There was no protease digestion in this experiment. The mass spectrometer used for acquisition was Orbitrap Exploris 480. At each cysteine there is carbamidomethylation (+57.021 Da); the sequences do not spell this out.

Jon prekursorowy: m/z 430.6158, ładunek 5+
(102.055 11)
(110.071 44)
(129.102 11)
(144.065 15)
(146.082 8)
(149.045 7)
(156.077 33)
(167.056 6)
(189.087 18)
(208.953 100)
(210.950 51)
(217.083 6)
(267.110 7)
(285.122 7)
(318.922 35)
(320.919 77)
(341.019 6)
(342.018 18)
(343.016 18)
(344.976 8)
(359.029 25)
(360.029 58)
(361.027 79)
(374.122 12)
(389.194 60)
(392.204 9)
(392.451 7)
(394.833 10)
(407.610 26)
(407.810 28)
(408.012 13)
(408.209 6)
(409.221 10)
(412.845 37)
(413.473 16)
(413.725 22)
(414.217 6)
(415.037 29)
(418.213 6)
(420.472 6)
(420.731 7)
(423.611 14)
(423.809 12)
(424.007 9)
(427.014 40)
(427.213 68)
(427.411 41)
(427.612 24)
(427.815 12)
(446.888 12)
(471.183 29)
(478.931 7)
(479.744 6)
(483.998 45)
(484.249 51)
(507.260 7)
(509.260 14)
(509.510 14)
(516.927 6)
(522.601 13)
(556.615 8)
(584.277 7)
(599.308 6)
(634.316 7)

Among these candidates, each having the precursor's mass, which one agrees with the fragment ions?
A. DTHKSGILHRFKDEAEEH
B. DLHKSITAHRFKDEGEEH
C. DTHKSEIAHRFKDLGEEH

Choice C (DTHKSEIAHRFKDLGEEH). b and y ions matched to peaks: 5 for A, 4 for B and 11 for C.

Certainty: 0.99
What each peak is: 102.055: Imm-E; 110.071: Imm-H; 156.077: y1; 189.087: a2; 217.083: b2; 267.110: y2-H2O; 285.122: y2; 407.610: y17⁵⁺; 407.810: y17⁵⁺ 13C; 408.012: y17⁵⁺ 13C2; 408.209: y17⁵⁺ 13C3; 427.014: p-H2O⁵⁺; 427.213: p-NH3⁵⁺; 427.411: p-NH3⁵⁺ 13C; 427.612: p-NH3⁵⁺ 13C2; 427.815: p-NH3⁵⁺ 13C3; 446.888: y11³⁺; 471.183: y4; 484.249: b12³⁺; 522.601: b13³⁺; 556.615: y14³⁺; 584.277: y5; 599.308: y15³⁺; 634.316: y10²⁺